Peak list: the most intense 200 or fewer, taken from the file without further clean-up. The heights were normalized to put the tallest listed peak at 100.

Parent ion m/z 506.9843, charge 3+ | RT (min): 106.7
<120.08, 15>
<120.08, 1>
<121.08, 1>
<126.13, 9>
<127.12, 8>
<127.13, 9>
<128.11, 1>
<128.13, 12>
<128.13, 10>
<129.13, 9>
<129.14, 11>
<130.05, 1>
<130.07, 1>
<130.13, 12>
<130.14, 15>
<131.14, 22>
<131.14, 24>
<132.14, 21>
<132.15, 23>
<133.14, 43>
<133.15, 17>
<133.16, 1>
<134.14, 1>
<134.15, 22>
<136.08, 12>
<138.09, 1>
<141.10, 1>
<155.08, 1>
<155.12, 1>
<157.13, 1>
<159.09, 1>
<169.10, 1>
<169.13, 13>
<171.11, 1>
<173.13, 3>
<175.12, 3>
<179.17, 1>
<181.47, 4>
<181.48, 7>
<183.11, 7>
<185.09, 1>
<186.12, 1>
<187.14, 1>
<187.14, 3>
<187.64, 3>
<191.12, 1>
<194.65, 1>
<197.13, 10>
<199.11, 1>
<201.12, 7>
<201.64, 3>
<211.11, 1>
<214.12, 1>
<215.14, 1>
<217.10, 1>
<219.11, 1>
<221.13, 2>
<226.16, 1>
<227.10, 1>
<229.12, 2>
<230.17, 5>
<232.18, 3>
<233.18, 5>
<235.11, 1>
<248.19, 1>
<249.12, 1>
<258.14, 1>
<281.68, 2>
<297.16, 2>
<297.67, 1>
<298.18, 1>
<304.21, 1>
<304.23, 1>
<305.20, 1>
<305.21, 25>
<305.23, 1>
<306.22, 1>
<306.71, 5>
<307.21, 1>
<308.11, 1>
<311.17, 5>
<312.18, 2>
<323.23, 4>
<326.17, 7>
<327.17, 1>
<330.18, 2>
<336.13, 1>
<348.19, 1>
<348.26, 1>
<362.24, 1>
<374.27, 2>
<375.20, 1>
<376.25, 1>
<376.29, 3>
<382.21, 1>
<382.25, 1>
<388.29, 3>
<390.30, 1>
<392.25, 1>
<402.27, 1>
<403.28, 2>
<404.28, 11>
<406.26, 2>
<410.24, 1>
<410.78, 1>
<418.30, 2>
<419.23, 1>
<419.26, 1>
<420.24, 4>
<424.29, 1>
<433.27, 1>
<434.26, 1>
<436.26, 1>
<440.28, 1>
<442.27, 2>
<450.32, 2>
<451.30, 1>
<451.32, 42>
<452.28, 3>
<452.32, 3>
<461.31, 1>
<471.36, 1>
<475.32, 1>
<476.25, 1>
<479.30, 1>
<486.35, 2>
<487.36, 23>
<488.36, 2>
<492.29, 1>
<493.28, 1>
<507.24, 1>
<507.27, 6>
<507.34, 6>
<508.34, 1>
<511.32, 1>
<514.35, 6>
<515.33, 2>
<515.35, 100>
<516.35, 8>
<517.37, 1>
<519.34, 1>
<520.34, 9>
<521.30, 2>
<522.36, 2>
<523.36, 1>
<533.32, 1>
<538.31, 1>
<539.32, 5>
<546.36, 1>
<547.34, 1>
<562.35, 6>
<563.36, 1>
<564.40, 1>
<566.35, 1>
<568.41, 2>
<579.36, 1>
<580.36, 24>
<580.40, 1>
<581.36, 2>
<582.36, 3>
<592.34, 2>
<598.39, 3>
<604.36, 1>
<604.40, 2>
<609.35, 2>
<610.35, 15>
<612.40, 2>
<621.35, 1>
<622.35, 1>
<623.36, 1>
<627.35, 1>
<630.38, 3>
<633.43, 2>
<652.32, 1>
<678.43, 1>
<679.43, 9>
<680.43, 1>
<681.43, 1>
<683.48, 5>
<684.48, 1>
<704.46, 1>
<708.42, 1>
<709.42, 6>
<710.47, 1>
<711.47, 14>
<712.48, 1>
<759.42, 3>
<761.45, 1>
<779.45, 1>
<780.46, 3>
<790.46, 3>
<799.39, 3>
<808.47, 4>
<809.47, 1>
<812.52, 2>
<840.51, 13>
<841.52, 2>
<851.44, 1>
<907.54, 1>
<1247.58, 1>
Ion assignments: y1 = 451.32, y1 2+ = 226.16, y2 = 580.36, y3 = 679.43, y4 = 808.47, y5 = 907.54, b1 = 402.27, b2 = 515.35, b3 = 612.40, b4 = 711.47, b5 = 840.51, y2-H2O = 562.35, y2-H2O 2+ = 281.68, y4-H2O = 790.46, a1 = 374.27, a2 = 487.36, a4 = 683.48, a5 = 812.52, internal-PV-CO = 169.13, internal-PV = 197.13, internal-VE-CO = 201.12, internal-VE-H2O = 211.11, internal-VE = 229.12, internal-PVE = 326.17, tag ion = 305.21, reporter ion = 126.13, reporter ion = 127.12, reporter ion = 127.13, reporter ion = 128.13, reporter ion = 128.13, reporter ion = 129.13, reporter ion = 129.14, reporter ion = 130.13, reporter ion = 130.14, reporter ion = 131.14, reporter ion = 131.14, reporter ion = 132.14, reporter ion = 132.15, reporter ion = 133.14, reporter ion = 133.15, reporter ion = 133.16, reporter ion = 134.14, reporter ion = 134.15, tag ion M+1 = 306.22, internal-PVE M+1 = 327.17, y1 M+1 = 452.32, a2 M+1 = 488.36, b2 M+1 = 516.35, y2-H2O M+1 = 563.36, y2 M+1 = 581.36, y3 M+1 = 680.43, a4 M+1 = 684.48, b4 M+1 = 712.48, y4 M+1 = 809.47, b5 M+1 = 841.52
Peptide: (+304.21)-PLPVEVEK(+304.21) (99%)
Modified residues: a TMTpro tag on the N-terminus and a TMTpro tag on K8
Molecular formula: C58[13C]14H121N11[15N]4O19
Theoretical neutral mass: 1517.9314 Da
Precursor error: -0.2 ppm
Matched intensity: 68%
Bonds covered: 7 of 7
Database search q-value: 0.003
Protein's organism: Mus musculus
Measured neutral mass: 1517.931 Da
Order taken from the database: none

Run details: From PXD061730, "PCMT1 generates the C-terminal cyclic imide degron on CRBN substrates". Species listed for the study: Homo sapiens and Mus musculus. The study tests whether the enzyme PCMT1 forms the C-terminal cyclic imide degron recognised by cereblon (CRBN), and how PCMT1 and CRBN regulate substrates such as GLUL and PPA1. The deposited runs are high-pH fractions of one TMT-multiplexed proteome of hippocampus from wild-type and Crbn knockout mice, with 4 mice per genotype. The peptides come from proteins digested with trypsin. For these measurements the instrument was Orbitrap Eclipse and fragmentation was done by HCD.